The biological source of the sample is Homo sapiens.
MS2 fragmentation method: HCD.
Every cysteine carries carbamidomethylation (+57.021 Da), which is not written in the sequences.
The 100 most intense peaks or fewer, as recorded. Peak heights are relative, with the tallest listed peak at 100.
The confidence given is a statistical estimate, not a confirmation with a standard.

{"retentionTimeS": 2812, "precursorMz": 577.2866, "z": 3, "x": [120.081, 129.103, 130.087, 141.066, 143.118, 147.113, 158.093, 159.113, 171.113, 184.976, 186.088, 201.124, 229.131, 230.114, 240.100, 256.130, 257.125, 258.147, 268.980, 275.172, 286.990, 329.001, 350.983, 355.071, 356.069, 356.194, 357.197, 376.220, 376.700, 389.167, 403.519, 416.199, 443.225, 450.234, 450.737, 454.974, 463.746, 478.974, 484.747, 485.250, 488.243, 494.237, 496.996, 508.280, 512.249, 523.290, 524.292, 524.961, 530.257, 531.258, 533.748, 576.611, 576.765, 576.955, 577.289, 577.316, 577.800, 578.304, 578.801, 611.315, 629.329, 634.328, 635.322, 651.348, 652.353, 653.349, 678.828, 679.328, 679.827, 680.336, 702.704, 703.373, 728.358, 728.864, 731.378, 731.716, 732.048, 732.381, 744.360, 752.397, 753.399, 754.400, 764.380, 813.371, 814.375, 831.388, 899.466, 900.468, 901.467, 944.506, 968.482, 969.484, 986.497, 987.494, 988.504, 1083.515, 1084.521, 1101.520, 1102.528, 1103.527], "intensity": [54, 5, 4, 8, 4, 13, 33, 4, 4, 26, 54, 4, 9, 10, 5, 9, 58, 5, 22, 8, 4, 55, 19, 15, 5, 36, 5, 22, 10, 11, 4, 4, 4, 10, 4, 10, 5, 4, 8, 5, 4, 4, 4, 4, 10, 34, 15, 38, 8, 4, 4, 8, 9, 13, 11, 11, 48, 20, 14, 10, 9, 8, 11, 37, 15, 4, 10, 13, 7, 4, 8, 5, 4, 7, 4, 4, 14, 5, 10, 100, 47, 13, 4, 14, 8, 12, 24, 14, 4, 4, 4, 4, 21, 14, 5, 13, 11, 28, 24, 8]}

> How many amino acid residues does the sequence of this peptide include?
16 amino acid residues.

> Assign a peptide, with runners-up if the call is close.
NAAVSSVDSFTQFTQK
Assignment confidence: almost certain, 99%
Competing matches: -

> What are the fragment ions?
* 147.113 = y1
* 275.172 = y2
* 376.220 = y3
* 523.290 = y4
* 651.348 = y5
* 752.397 = y6
* 376.700 = y6^2
* 899.466 = y7
* 450.234 = y7^2
* 986.497 = y8
* 1101.520 = y9
* 186.088 = b2
* 257.125 = b3
* 356.194 = b4
* 443.225 = b5
* 530.257 = b6
* 629.329 = b7
* 744.360 = b8
* 831.388 = b9
* 129.103 = y1-H2O
* 130.087 = y1-NH3
* 258.147 = y2-NH3
* 634.328 = y5-NH3
* 968.482 = y8-H2O
* 484.747 = y8-H2O^2
* 1083.515 = y9-H2O
* 678.828 = y12-H2O^2
* 728.358 = y13-H2O^2
* 764.380 = y14-NH3^2
* 240.100 = b3-NH3
* 512.249 = b6-H2O
* 611.315 = b7-H2O
* 813.371 = b9-H2O
* 158.093 = a2
* 229.131 = a3
* 577.289 = prec^3
* 143.118 = AV-CO internal
* 171.113 = AV internal
* 230.114 = TQ internal
* 389.167 = SSVD internal
* 120.081 = imm. F
* 357.197 = b4 M+1
* 450.737 = y7^2 M+1
* 485.250 = y8-H2O^2 M+1
* 524.292 = y4 M+1
* 531.258 = b6 M+1
* 652.353 = y5 M+1
* 679.328 = y12-H2O^2 M+1
* 679.827 = y12-H2O^2 M+2
* 728.864 = y13-H2O^2 M+1
* 753.399 = y6 M+1
* 754.400 = y6 M+2
* 814.375 = b9-H2O M+1
* 900.468 = y7 M+1
* 901.467 = y7 M+2
* 969.484 = y8-H2O M+1
* 987.494 = y8 M+1
* 988.504 = y8 M+2
* 1084.521 = y9-H2O M+1
* 1102.528 = y9 M+1
* 1103.527 = y9 M+2

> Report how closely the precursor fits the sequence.
The calculated m/z equals 577.2846; accordingly, the error equals +3.5 ppm.

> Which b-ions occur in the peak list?
b2, b3, b4, b5, b6, b7, b8 and b9.